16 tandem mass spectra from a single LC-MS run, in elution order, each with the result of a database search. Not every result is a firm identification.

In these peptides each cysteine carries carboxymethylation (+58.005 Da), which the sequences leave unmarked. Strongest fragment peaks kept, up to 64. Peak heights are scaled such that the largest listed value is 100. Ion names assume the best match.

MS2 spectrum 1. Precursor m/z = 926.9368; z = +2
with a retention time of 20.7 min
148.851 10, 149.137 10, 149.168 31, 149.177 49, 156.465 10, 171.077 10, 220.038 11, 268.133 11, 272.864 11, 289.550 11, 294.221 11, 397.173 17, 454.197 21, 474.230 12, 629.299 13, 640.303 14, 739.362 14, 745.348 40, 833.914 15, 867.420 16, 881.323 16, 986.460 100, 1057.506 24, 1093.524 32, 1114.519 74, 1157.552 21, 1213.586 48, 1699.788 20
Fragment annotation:
474.23,y4
745.35,y7
986.46,y10
1057.51,y11
1114.52,y12
1213.59,y13
268.13,b3
454.20,b5
640.30,b7
739.36,b8
867.42,b10
171.08,int. P[Oxidation]G
397.17,int. PP[Oxidation]GE
Peptide: GPP[Oxidation]GESVVGAP[Oxidation]GAP[Oxidation]GTP[Oxidation]GER [unlikely, 25%]; alternatively GP[Oxidation]PGESVVGAP[Oxidation]GAP[Oxidation]GTP[Oxidation]GER [unlikely, 15%]; alternatively another sequence or form [possible, 60%]

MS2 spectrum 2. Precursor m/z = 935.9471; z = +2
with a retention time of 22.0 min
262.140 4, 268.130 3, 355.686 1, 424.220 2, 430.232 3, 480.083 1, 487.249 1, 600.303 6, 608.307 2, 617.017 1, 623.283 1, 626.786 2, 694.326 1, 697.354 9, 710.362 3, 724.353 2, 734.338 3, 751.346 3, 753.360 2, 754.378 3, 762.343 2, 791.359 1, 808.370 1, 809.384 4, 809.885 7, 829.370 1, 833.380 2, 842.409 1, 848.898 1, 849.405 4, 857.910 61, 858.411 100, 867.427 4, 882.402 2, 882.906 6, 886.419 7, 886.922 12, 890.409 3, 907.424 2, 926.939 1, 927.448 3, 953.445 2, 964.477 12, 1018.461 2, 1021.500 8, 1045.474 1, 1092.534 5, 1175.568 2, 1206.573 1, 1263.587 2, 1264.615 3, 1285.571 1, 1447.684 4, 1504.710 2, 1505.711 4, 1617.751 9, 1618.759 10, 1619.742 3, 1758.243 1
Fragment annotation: no assignments
Peptide: unidentified

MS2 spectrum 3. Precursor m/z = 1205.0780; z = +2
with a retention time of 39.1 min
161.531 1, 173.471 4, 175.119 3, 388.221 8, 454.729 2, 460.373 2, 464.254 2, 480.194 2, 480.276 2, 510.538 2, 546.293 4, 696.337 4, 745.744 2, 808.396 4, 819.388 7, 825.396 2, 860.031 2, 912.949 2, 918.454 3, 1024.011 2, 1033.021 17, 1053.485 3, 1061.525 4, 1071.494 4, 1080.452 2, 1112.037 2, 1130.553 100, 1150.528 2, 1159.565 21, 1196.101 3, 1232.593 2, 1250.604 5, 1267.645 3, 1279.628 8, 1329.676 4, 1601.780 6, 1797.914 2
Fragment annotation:
388.22,y4
546.29,y6
819.39,y9
918.45,y10
1159.57,y13
1329.68,y15
1601.78,y18
1797.91,y20
1033.02,y23++
1061.53,y24++
1112.04,y25++
808.40,b9
1250.60,b14
1024.01,y23-H2O++
1232.59,b14-H2O
464.25,int. PP[Oxidation]GPV
Peptide: GETGPP[Oxidation]GPVGSQGLP[Oxidation]GAVGTDGTP[Oxidation]GAK [unlikely, 35%]; alternatively another sequence or form [likely, 65%]

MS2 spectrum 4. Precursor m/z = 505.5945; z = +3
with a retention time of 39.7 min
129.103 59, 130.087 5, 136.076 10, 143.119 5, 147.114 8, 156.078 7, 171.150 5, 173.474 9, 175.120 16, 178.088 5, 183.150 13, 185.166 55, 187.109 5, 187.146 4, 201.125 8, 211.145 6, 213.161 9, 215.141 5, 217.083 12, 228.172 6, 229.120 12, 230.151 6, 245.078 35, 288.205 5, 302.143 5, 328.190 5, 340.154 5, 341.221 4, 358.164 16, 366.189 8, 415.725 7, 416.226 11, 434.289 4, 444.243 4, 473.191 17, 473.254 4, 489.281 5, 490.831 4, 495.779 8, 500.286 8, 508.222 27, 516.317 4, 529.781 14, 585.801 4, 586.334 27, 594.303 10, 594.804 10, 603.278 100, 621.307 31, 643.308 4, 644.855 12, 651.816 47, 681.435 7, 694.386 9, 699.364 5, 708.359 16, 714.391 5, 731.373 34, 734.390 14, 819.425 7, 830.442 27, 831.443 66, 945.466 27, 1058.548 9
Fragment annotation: no assignments
Peptide: none found

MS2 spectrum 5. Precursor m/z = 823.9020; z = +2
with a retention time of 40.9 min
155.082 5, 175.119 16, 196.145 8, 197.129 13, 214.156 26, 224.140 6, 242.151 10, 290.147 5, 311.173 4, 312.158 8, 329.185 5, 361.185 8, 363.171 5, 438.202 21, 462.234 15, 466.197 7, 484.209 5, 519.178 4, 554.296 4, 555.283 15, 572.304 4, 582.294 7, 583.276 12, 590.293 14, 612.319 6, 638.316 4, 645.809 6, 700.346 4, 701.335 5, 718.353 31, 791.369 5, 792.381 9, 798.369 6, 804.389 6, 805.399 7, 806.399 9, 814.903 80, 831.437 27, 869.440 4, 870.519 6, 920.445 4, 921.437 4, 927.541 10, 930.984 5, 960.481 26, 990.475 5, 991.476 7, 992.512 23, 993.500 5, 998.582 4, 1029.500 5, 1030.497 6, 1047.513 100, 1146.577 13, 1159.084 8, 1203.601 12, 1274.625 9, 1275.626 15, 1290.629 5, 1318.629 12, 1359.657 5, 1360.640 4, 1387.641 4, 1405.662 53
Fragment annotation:
175.12,y1
290.15,y2
361.19,y3
462.23,y4
590.29,y5
718.35,y6
831.44,y7
960.48,y8
1047.51,y9
1146.58,y10
1203.60,y11
1318.63,y12
1405.66,y13
242.15,b2
329.19,b3
700.35,y6-H2O
1029.50,y9-H2O
1387.64,y13-H2O
224.14,b2-H2O
311.17,b3-H2O
312.16,b3-NH3
484.21,b5-NH3
582.29,b6-H2O
583.28,b6-NH3
798.37,b8-H2O
214.16,a2
814.90,prec-H2O++
1030.50,y9-H2O 13C
Peptide: QLSS[Formyl]GVSEIQQTADR [probable, 90%]
Precursor error: -0.8 ppm; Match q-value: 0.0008

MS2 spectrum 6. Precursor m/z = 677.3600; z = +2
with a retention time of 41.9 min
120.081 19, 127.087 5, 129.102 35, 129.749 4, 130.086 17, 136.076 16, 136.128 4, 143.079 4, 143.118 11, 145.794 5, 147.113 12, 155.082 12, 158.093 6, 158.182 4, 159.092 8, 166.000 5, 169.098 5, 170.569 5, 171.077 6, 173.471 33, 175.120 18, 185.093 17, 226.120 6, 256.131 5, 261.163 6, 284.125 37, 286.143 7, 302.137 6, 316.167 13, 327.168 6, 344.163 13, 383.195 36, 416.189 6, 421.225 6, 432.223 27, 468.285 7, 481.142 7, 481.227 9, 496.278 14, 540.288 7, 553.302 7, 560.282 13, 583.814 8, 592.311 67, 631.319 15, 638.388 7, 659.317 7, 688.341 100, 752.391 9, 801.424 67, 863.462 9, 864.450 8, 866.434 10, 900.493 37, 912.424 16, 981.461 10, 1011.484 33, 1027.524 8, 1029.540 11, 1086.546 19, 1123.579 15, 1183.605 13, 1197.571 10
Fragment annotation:
175.12,y1
432.22,y4
560.28,y5
631.32,y6
688.34,y7
801.42,y8
900.49,y9
1029.54,y10
1183.61,y12
592.31,y12++
553.30,b6
158.09,y1-NH3
143.12,a2
127.09,int. PG-CO
155.08,int. PG
171.08,int. P[Oxidation]G
284.13,int. PGE
286.14,int. GEV
383.20,int. PGEV
496.28,int. PGEVL
Peptide: GLPGEVLGAQP[Oxidation]GSR [likely, 70%]; alternatively another sequence or form [unlikely, 30%]

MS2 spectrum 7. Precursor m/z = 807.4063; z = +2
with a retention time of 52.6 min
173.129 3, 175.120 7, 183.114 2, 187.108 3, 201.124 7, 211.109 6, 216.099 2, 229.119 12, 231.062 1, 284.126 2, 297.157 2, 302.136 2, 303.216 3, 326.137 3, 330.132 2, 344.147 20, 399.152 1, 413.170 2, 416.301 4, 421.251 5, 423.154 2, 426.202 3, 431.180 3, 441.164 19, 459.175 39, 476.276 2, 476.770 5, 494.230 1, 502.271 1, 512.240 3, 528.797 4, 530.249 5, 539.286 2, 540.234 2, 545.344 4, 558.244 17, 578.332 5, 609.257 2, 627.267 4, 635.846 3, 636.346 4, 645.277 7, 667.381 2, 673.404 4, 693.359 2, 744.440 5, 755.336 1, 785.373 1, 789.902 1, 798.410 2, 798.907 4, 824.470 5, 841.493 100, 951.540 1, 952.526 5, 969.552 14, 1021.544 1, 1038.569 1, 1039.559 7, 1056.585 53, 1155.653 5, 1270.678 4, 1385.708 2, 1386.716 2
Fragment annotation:
175.12,y1
303.22,y2
416.30,y3
545.34,y4
673.40,y5
744.44,y6
841.49,y7
421.25,y7++
969.55,y8
1056.59,y9
528.80,y9++
1155.65,y10
578.33,y10++
1270.68,y11
635.85,y11++
1385.71,y12
693.36,y12++
229.12,b2
344.15,b3
459.18,b4
558.24,b5
645.28,b6
824.47,y7-NH3
951.54,y8-H2O
952.53,y8-NH3
476.28,y8-H2O++
476.77,y8-NH3++
1038.57,y9-H2O
1039.56,y9-NH3
211.11,b2-H2O
326.14,b3-H2O
441.16,b4-H2O
540.23,b5-H2O
627.27,b6-H2O
201.12,a2
431.18,a4
530.25,a5
798.41,prec-H2O++
798.91,prec-NH3++
187.11,int. VS
216.10,int. SQ
231.06,int. DD
284.13,int. DVS-H2O
297.16,int. QPA
302.14,int. DVS
330.13,int. DDV
426.20,int. PAQE
539.29,int. PAQEL
667.38,int. PAQELK
636.35,y11++ 13C
1386.72,y12 13C
Peptide: [Formyl]-SLDDVSQPAQELKR [likely, 70%]; alternatively S[Formyl]LDDVSQPAQELKR [unlikely, 15%]

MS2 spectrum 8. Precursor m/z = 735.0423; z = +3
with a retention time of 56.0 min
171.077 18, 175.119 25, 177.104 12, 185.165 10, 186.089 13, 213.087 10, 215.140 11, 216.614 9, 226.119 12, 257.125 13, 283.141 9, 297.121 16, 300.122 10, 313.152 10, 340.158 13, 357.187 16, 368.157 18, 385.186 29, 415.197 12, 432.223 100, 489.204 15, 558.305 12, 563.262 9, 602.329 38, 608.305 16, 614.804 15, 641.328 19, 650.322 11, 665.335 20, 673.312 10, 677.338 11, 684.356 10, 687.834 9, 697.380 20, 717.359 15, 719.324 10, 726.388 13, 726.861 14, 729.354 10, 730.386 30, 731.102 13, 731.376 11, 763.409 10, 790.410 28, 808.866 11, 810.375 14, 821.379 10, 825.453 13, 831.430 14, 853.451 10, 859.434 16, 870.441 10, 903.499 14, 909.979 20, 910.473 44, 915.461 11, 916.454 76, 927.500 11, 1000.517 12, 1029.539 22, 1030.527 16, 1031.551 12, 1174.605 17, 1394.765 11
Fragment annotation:
175.12,y1
432.22,y4
216.61,y4++
602.33,y6
730.39,y7
859.43,y8
916.45,y9
1029.54,y10
697.38,y14++
853.45,y18++
909.98,y19++
257.13,b3
385.19,b5
810.38,b10
1174.61,b14
415.20,y4-NH3
357.19,y7-NH3++
297.12,b4-NH3
368.16,b5-NH3
171.08,int. P[Oxidation]G
186.09,int. QG
313.15,int. GPTG
Peptide: GAQGAP[Oxidation]GPTGPPGLIGEQGIP[Oxidation]GSR [possible, 40%]; alternatively another sequence or form [possible, 60%]

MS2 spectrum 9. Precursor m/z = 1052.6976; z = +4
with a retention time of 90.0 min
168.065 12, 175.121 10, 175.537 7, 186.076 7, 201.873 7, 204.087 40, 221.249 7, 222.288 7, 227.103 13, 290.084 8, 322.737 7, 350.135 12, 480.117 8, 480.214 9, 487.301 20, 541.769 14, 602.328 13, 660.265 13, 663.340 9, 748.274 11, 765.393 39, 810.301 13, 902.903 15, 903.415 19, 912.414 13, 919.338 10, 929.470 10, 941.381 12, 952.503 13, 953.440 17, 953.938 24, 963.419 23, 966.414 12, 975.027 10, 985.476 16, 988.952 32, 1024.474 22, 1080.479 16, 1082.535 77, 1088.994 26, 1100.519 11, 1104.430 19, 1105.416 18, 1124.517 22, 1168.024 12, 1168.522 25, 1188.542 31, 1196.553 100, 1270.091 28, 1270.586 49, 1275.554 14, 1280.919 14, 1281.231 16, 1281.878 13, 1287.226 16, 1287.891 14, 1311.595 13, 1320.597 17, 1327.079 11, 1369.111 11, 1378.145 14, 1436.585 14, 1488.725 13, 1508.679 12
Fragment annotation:
175.12,y1
487.30,y4
602.33,y5
765.39,y6
985.48,y8
1082.54,y9
541.77,y9++
1196.55,y10
902.90,y15++
953.44,y16++
988.95,y17++
1024.47,y18++
1088.99,y19++
1124.52,y20++
1168.02,y21++
1270.09,y23++
1320.60,y24++
350.14,b3
748.27,b7
919.34,b9
1105.42,b10
1080.48,y19-NH3++
1311.60,y24-H2O++
1369.11,y25-NH3++
227.10,int. PE
953.94,y16++ 13C
1168.52,y21++ 13C
1270.59,y23++ 13C
Peptide: ADYPEGDGNWAN[Deamidated]YNTFGSAEAATSDDYKNPGYYDIQAR [possible, 45%]; alternatively ADYPEGDGNWANYN[Deamidated]TFGSAEAATSDDYKNPGYYDIQAR [unlikely, 35%]; alternatively another sequence or form [unlikely, 20%]

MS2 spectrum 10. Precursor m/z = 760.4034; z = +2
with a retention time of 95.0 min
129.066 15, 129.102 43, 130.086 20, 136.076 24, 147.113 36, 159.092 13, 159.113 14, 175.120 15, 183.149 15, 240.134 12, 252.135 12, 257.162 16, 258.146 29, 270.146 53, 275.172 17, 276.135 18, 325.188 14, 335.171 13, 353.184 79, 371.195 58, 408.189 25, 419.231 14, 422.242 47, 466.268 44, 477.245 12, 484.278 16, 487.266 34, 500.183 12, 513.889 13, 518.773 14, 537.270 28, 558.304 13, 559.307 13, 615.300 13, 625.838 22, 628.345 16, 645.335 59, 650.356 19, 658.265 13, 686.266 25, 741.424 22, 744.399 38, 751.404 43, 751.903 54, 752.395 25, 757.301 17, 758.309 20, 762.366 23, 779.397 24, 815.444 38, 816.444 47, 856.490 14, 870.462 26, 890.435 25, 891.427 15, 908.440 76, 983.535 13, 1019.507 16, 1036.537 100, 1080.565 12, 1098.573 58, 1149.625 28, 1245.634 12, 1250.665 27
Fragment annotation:
147.11,y1
275.17,y2
422.24,y3
537.27,y4
650.36,y5
779.40,y6
908.44,y7
1036.54,y8
518.77,y8++
1149.63,y9
1250.67,y10
625.84,y10++
270.15,b2
371.20,b3
484.28,b4
741.42,b6
870.46,b7
1098.57,b9
1245.63,b10
129.10,y1-H2O
130.09,y1-NH3
257.16,y2-H2O
258.15,y2-NH3
762.37,y6-NH3
890.44,y7-H2O
1019.51,y8-NH3
252.14,b2-H2O
353.18,b3-H2O
466.27,b4-H2O
1080.57,b9-H2O
751.40,prec-H2O++
276.14,int. FQ
751.90,prec-H2O++ 13C
Peptide: [Formyl]-LQTLKEELDFQK [probable, 90%]
Precursor error: -0.5 ppm; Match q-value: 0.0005

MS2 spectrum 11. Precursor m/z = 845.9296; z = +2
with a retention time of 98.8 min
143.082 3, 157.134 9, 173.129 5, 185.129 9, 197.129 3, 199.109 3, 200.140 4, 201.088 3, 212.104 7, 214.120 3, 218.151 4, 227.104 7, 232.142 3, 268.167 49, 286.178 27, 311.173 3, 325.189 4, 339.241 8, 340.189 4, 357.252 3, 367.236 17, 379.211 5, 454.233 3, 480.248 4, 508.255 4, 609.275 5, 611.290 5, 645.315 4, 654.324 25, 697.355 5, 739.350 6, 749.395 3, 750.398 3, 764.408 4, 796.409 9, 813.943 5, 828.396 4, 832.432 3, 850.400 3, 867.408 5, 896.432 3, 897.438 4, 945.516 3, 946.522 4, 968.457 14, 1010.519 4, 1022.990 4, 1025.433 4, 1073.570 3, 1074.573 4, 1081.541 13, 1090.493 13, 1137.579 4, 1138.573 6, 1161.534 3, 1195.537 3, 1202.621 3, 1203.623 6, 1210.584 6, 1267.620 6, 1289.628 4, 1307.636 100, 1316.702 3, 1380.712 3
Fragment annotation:
232.14,y2
379.21,y3
508.26,y4
749.40,y6
896.43,y7
1138.57,y9
197.13,b2
311.17,b3
832.43,y7-CH4SO
945.52,y8-CH4SO
739.35,y12-NH3++
Peptide: VPNLEQ[Deamidated]LM[Oxidation]QLEFGR [likely, 65%]; alternatively another sequence or form [unlikely, 35%]

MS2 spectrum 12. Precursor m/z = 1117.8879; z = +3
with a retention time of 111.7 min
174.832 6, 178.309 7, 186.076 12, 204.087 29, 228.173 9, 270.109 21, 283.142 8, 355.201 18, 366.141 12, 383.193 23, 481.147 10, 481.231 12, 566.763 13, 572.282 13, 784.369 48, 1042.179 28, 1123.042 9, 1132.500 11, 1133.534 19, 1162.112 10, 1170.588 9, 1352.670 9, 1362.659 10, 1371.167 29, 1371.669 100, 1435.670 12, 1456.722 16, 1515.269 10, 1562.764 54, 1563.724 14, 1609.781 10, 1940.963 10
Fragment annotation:
784.37,y6
1133.53,y9
1123.04,y18++
1371.67,y23++
1456.72,y25++
1562.76,y27++
1042.18,y27+++
228.17,b2
1362.66,y23-H2O++
270.11,int. PDG
355.20,int. GLPS
Peptide: KVPDGLPSALEQLYLEHN[Deamidated]NVYSVPDSYFR [possible, 40%]; alternatively KVPDGLPSALEQLYLEHNN[Deamidated]VYSVPDSYFR [unlikely, 30%]; alternatively KVPDGLPSALEQ[Deamidated]LYLEHNNVYSVPDSYFR [unlikely, 15%]

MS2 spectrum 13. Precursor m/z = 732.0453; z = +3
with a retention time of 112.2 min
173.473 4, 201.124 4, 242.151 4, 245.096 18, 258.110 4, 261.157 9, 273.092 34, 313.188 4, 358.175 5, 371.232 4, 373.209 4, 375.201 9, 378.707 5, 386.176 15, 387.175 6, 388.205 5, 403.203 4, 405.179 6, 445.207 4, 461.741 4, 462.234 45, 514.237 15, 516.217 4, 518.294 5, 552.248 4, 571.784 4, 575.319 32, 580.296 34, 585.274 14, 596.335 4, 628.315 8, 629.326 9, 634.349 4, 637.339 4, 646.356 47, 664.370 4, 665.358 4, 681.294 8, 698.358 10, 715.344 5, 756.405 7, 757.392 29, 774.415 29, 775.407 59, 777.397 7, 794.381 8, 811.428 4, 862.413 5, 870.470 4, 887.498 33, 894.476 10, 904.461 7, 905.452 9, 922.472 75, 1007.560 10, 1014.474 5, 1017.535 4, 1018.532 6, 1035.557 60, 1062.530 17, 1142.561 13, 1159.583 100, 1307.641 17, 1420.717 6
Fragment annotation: no assignments
Peptide: unknown

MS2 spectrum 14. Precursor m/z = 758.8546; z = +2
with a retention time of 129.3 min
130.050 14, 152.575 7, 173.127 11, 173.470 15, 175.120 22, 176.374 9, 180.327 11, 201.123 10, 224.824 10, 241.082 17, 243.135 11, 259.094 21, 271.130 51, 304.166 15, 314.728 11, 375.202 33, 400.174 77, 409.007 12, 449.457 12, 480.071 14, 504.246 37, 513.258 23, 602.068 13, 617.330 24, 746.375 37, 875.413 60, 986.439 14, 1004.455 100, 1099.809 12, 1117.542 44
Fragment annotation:
175.12,y1
304.17,y2
375.20,y3
504.25,y4
617.33,y5
746.38,y6
875.41,y7
1004.46,y8
1117.54,y9
271.13,b2
400.17,b3
513.26,b4
986.44,y8-H2O
243.14,a2
241.08,int. EE-H2O
259.09,int. EE
Peptide: [Formyl]-IEELEEEIEAER [possible, 45%]; alternatively [Formyl]-IEELEEELEAER [possible, 45%]

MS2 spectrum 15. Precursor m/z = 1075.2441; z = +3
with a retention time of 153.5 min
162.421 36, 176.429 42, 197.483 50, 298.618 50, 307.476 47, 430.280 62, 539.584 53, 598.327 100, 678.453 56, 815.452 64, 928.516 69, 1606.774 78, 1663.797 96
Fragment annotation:
430.28,y4
815.45,y8
928.52,y9
1606.77,y15
1663.80,y16
598.33,b5
678.45,int. PQLLLL
Peptide: IQEQVPQLLLLLTAGPSEDSYLQAAN[Deamidated]ALAR [possible, 50%]; alternatively IQEQVPQLLLLLTAGPSEDSYLQ[Deamidated]AANALAR [unlikely, 10%]; alternatively another sequence or form [possible, 40%]

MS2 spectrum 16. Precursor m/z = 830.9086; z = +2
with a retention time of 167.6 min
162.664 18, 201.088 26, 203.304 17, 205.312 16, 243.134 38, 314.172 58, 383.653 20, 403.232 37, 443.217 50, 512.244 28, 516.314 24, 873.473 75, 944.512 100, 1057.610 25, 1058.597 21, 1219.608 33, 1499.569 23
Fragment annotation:
403.23,y4
516.31,y5
873.47,y8
944.51,y9
1057.61,y10
243.13,b2
314.17,b3
443.22,b4
201.09,int. AE
Peptide: [Formyl]-TIAECLADELINAAK [probable, 85%]; alternatively another sequence or form [unlikely, 15%]
Precursor error: +0.1 ppm; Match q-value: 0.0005

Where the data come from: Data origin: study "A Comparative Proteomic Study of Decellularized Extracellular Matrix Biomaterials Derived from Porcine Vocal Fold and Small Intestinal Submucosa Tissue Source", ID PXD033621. Biological source: Sus scrofa. The protease here was trypsin. MS instrument: Orbitrap Fusion.